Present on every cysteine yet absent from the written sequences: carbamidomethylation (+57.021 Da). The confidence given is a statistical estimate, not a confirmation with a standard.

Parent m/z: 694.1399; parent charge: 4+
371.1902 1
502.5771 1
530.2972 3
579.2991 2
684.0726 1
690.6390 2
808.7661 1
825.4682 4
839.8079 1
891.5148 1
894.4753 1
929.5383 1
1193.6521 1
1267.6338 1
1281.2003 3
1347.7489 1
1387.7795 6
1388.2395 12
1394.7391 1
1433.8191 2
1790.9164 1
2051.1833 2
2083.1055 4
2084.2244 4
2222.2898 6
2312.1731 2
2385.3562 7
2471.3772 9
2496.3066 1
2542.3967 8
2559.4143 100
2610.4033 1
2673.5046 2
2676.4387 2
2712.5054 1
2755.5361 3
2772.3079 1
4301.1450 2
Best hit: TISSYTAFSRLILILRALHVNNDR
Conf.: 90%
Alternatives: none
Chemical formula: C124H205N37O35; Share of listed intensity explained: 61%; Backbone bonds with an ion: 4 of 23; From protein: Pre-mRNA-processing-splicing factor 8 (Prpf8, Q99PV0); Protein positions: 1926-1949
Fragment assignments: b4-H2O+ 371.1902; y17+++ 684.0726; y19+ 2222.2898; y20+ 2385.3562; y22-NH3+ 2542.3967; y22+ 2559.4143

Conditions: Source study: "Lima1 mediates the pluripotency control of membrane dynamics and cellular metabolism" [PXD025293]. The sample was obtained from Mus musculus. Recorded for this sample: treatment: proximity-dependent biotinylation of Lima1 interactors; extract: anti-biotin antibody enrichment of biotinylated peptides. Peptides were generated by digestion with trypsin. Instrument | timsTOF Pro. Peaks come from MaxQuant's processed lists, in which most multiply charged fragments are given as 1+.